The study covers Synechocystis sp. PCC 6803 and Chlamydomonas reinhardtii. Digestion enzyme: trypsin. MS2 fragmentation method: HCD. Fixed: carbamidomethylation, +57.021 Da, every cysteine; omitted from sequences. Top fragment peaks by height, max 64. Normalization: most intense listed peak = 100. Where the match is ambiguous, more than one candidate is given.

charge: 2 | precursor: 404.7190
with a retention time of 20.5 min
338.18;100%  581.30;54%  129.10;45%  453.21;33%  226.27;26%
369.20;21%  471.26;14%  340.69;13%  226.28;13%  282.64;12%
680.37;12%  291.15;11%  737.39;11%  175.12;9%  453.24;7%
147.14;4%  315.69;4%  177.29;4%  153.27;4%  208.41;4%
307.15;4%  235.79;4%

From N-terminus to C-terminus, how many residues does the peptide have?
7 residues.

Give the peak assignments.
y1 at 175.12, y2 at 338.18, y3 at 453.21, y4 at 581.30, y4++ at 291.15, y5 at 680.37, y5++ at 340.69, y6 at 737.39, y6++ at 369.20, b5 at 471.26, y4-NH3++ at 282.64, b5-H2O at 453.24

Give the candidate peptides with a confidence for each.
AGVKDYR
Probability: 99%